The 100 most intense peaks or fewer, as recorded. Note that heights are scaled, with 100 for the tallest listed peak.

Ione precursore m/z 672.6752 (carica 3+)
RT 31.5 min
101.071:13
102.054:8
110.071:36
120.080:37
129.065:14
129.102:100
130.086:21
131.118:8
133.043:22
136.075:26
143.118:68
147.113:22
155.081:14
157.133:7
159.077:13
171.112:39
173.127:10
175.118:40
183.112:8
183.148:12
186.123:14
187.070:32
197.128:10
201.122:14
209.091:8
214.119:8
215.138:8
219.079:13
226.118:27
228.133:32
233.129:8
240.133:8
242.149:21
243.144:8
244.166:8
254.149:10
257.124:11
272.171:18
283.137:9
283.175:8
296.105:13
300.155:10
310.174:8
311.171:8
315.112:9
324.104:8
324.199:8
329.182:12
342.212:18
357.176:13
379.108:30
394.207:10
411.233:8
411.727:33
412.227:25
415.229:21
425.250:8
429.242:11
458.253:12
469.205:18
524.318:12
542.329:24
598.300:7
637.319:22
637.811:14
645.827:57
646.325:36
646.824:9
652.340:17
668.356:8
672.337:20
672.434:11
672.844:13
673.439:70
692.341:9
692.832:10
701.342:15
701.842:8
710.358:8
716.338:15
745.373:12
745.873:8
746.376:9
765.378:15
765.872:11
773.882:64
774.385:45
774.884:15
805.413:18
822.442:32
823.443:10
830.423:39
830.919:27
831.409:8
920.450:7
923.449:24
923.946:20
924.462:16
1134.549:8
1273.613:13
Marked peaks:
- a_2, 143.118
- y_13^2, 773.882
- y_10^2, 645.827
- y_13^2+i, 774.385
- y_1, 175.118
- y_14^2, 830.423
- b_2, 171.112
- y_10^2+i, 646.325
- H immonium, 110.071
- y_6^2, 411.727
- b_3, 228.133
- y_6, 822.442
- y_14^2+i, 830.919
- y_6^2+i, 412.227
- y_16^2, 923.449
- y_10-NH3^2, 637.319
- LGA internal, 242.149
- y_16^2+i, 923.946
- b_9-H2O, 805.413
- y_2, 272.171
- PQQD internal, 469.205
- y_13-NH3^2, 765.378
- y_11-NH3^2, 701.342
- y_13^2+2i, 774.884
- y_10-NH3, 1273.613
- b_4, 357.176
- Q immonium, 101.071
- y_12^2, 745.373
- y_3, 458.253
- a_4, 329.182
- GAQ internal, 257.124
- LGE internal, 300.155
- b_14-H2O^2, 692.832
- y_6+i, 823.443
- y_10^2+2i, 646.824
- y_12^2+2i, 746.376
- y_11-NH3^2+i, 701.842
- y_12^2+i, 745.873
- y_5-NH3, 668.356
- E immonium, 102.054
- y_7-NH3, 920.450
Best hit: GLGELGAQPQQDHARWPR
Estimated confidence: 99%
Elemental formula: C87H134N30O26; Mass error: -2.4 ppm; Backbone bonds with an ion: 10 of 17; Stretches of unproven order: G1-L2, A7-Q8, P9-D12, H13-R15

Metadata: Experimental condition: run type: standard. Ion dissociation was performed by HCD. No biological sample was used; the peptides were synthesised.